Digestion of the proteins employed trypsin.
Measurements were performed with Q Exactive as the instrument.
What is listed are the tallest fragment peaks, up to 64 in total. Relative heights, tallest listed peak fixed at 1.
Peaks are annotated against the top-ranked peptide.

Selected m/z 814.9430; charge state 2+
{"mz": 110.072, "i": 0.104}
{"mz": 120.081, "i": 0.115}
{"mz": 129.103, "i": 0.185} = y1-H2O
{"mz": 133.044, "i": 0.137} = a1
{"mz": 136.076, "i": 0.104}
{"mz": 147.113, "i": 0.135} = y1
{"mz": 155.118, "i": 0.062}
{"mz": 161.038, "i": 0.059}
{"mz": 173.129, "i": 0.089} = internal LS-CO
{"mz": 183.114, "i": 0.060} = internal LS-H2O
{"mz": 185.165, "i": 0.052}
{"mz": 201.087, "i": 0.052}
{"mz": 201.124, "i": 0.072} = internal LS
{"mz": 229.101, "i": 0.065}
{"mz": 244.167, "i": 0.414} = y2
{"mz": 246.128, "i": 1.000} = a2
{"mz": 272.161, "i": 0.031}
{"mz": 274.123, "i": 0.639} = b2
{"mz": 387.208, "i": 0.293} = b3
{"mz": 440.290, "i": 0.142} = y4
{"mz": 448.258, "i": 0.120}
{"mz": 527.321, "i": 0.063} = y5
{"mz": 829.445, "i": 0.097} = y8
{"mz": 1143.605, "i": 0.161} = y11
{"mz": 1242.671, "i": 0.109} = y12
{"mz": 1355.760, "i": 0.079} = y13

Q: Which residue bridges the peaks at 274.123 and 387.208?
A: The gap equals 113.085 and corresponds to leucine or isoleucine (L/I), which has a residue mass of 113.084.

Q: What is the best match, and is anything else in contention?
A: {"C[Carbamidomethyl]ILVSNLSNTSPVPK": "99%"}